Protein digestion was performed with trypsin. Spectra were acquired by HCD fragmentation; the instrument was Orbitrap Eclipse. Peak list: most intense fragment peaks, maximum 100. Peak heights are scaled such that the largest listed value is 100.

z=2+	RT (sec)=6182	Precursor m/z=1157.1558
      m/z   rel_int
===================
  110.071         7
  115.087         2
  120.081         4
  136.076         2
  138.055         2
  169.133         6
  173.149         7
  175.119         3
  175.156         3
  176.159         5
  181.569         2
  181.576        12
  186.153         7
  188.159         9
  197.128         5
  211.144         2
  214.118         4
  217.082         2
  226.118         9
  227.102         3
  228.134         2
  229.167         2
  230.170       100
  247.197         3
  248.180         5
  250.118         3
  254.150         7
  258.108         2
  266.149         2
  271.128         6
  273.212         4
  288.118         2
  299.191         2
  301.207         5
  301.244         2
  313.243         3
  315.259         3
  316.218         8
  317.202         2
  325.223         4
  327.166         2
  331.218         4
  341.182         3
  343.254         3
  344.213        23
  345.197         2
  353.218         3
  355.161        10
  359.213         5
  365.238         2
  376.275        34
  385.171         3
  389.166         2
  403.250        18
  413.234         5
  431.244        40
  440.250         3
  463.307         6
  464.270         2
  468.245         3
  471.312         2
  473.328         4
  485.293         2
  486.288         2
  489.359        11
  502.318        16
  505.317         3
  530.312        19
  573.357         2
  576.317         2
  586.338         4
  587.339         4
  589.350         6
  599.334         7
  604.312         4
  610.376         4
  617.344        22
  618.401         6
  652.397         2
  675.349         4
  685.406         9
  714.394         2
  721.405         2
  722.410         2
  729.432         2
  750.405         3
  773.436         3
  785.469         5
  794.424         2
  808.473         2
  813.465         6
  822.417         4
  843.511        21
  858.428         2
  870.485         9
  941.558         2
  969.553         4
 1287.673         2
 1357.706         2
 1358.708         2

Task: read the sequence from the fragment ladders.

The 2+ precursor ion, m/z 1157.1558, has neutral mass 2312.297 Da.

y fragments, read from the C-terminus, starting with one water and one proton (19.018):
y1 376.275: +357.257 = K(+229.16)
y2 489.359: +113.084 = L/I
y3 618.401: +129.042 = E
y5 843.511: +225.110 = tentatively P + Q, order unknown
Between the last y ion and the whole peptide (MH+): 1469.79 = a gap that this step does not resolve

b ladder, read from the N-terminal end, beginning with a proton (1.007):
b1 344.213: +343.206 = N with the terminal +229.16
b2 431.244: +87.031 = S
b3 530.312: +99.068 = V
b4 617.344: +87.032 = S
b5 714.394: +97.050 = P
b6 813.465: +99.071 = V
b7 870.485: +57.020 = G
b8 969.553: +99.068 = V
b? 1357.706: +388.153 = a gap that this step does not resolve

Joining the ladders at b 1357.706 and y 843.511: 113.09 = L/I

Partial sequence: [TMT6plex]-NSVSPVGV[gap 388.153]L[gap 225.110]ELK[TMT6plex]. Mass does not tell L from I, so L stands for either.

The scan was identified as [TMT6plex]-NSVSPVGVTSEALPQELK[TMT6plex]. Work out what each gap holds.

TSEA accounts for the 388.153 gap (calc. 388.159).
PQ accounts for the 225.110 gap (calc. 225.111).
The peptide's calculated mass is 2312.299 Da.

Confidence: 0.99
Fragment matches:
230.170  tag ion
431.244  b2
376.275  y1
344.213  b1
617.344  b4
843.511  y5
530.312  b3
403.250  a2
502.318  a3
489.359  y2
355.161  PQE internal
870.485  b7
316.218  a1
254.150  PVG internal
599.334  b4-H2O
618.401  y3
589.350  a4
813.465  b6
413.234  b2-H2O
785.469  a6
969.553  b8
468.245  LPQE internal
341.182  SPVG internal
353.218  PVGV internal
288.118  SEA internal
1358.708  b12+i
722.410  y11(2+)
941.558  a8
729.432  y4-NH3
1357.706  b12
714.394  b5
389.166  TSEA internal